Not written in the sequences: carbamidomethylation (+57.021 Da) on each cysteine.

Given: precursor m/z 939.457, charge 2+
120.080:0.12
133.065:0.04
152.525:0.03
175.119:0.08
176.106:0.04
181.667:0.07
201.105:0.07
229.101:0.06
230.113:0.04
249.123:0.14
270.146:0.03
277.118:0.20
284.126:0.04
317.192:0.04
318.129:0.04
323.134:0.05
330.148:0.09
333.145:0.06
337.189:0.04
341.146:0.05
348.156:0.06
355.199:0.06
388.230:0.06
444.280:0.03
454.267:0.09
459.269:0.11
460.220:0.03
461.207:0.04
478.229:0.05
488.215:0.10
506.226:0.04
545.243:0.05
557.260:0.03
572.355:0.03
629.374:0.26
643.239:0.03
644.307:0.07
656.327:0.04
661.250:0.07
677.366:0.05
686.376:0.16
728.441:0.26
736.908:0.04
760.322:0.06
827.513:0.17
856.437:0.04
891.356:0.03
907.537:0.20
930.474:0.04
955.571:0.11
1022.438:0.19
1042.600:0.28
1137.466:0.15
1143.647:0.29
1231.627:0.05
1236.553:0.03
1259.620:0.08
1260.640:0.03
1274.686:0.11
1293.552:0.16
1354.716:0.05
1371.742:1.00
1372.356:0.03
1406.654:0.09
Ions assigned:
ion	m/z
y1	175.119
y9	1022.438
y10	1137.466
y11	1236.553
y12	1293.552
y13	1406.654
y2-NH3	318.129
b4-H2O	355.199
b5-H2O	454.267
imm F	120.080
Interpretation: AITSVLGVDGPDEAAFCR, probable, 90%
Modifications: only the fixed ones; Formula: C80H128N22O28S; Theoretical neutral mass: 1876.8989 Da; Explained intensity: 16%; Bond coverage: 6 of 17; Species: Mycobacterium tuberculosis; Residues the ladder does not order: A1-V5, G10-C17
Probable second peptide in the scan: FEAGTPMTSQVVGLAAAAR, charge 2, m/z 938.98; its peaks: b2 277.118, y3 317.192, b3 348.156, y4 388.230, y5 459.269, b5 506.226, y6 572.355, y7 629.374, y8 728.441, y9 827.513, y10 955.571, y11 1042.600, y12 1143.647, y13 1274.686, y14 1371.742

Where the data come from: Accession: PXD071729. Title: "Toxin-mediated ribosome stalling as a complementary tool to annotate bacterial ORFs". The origin of the sample is Mycobacterium tuberculosis H37Rv. Protein cleavage by trypsin. Acquired on Orbitrap Eclipse.